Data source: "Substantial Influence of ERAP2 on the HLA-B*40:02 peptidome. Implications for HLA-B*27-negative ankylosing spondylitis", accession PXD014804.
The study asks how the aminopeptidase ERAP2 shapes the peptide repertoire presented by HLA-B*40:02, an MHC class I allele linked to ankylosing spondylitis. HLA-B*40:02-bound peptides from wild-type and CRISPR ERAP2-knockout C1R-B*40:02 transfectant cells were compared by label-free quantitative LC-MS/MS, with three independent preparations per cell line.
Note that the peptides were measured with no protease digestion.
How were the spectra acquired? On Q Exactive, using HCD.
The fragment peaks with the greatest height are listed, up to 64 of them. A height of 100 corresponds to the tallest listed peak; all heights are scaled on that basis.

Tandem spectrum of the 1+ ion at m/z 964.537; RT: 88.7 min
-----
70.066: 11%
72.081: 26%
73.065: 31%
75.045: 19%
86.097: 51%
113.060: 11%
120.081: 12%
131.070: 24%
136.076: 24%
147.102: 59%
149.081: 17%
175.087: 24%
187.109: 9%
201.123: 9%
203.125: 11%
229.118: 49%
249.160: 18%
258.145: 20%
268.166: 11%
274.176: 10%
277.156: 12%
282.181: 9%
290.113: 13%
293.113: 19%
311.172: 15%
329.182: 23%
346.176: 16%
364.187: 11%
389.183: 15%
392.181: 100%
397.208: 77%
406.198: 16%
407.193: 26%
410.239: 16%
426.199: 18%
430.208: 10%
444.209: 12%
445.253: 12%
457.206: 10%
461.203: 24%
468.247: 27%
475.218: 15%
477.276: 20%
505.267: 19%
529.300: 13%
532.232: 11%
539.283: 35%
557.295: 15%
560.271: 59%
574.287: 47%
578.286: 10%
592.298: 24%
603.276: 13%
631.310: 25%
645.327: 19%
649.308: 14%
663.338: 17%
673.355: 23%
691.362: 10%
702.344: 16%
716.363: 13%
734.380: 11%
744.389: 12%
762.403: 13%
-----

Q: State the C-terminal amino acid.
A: Leucine or isoleucine, i.e. L/I.

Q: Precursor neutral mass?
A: Multiplying (m/z − 1.00728) by 1 gives a neutral mass of 963.530 Da.

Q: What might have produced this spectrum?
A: VEYISVAAL
Est. probability: 0.99

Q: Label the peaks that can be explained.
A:
274.176 → y3
229.118 → b2
392.181 → b3
505.267 → b4
592.298 → b5
691.362 → b6
762.403 → b7
574.287 → b5-H2O
673.355 → b6-H2O
744.389 → b7-H2O
201.123 → a2
364.187 → a3
258.145 → int(SVA)
329.182 → int(SVAA)
406.198 → int(EYI)
72.081 → immonium V
86.097 → immonium L/I
136.076 → immonium Y

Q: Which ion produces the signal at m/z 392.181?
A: The ion observed at m/z 392.181 is b3. It represents the first 3 residues (VEY), charge 1+.

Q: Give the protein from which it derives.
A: Solute carrier family 25 member 32 (SLC25A32, Q9H2D1), residues 225 to 233.